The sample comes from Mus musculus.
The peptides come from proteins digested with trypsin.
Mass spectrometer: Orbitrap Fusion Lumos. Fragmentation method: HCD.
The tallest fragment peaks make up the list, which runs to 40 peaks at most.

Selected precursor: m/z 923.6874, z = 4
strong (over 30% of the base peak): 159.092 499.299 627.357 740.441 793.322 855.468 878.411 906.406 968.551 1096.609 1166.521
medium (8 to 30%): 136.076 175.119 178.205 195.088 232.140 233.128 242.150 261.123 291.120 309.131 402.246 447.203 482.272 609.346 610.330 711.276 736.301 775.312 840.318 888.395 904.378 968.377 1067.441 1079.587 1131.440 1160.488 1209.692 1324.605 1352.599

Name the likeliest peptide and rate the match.
HGNPNSEGLPYWPVM(ox)DHDEQYLQLDIQPAVGR
ID confidence: fairly confident

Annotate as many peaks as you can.
136.076: Y immonium | 159.092: W immonium | 175.119: y1 | 195.088: b2 | 232.140: y2 | 233.128: PY-CO internal | 242.150: LQ internal | 261.123: PY internal | 291.120: b3-H2O | 309.131: b3 | 402.246: y4 | 447.203: PYW internal | 482.272: y5-NH3 | 499.299: y5 | 610.330: y6-NH3 | 627.357: y6 | 711.276: PVM(ox)DHD internal | 736.301: b7 | 740.441: y7 | 775.312: b8-H2O | 793.322: b8 | 855.468: y8 | 878.411: a9 | 888.395: b9-H2O | 906.406: b9 | 968.551: y9 | 1079.587: y10-NH3 | 1096.609: y10 | 1160.488: b20²⁺ | 1166.521: b11 | 1209.692: y11 | 1324.605: a12 | 1352.599: b12

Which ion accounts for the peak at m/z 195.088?
The ion observed at m/z 195.088 is b2. It represents the first 2 residues (HG), charge 1+.

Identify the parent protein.
Acylcarnitine hydrolase (Ces2c, Q91WG0), residues 499 to 530.

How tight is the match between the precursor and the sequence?
The m/z calculates to 923.6863, so the error is +1.2 ppm.

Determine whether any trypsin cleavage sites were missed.
There are none.